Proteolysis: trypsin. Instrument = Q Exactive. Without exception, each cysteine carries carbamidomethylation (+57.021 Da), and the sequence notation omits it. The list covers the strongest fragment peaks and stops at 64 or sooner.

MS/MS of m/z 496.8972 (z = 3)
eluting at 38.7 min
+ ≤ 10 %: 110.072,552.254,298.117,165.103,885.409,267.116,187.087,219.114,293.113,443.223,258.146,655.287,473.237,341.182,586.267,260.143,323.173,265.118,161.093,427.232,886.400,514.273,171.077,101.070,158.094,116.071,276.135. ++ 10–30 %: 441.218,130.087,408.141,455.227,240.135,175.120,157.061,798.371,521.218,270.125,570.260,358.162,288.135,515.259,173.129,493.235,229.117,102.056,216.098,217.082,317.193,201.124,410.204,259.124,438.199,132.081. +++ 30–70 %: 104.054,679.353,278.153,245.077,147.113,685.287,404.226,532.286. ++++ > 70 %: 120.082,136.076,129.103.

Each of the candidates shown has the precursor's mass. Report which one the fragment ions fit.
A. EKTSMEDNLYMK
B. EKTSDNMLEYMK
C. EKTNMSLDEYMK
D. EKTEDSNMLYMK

Choice C (EKTNMSLDEYMK).

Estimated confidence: almost certain
Fragment ions:
136.076	Y immonium
129.103	y1-H2O
104.054	M immonium
278.153	y2
147.113	y1
685.287	y5
441.218	y3
130.087	y1-NH3
408.141	internal-DEY
455.227	b4-H2O
240.135	b2-H2O
798.371	y6
570.260	y4
358.162	internal-LDE
102.056	a1
552.254	y4-H2O
885.409	y7
258.146	b2
473.237	b4
341.182	b3-H2O
586.267	b5-H2O
260.143	y2-H2O
Further peaks fit a co-eluting peptide: EWFQSAAR, charge 2, m/z 497.74; its peaks: y1 175.120, y3 317.193, y4 404.226, y5 532.286, y6 679.353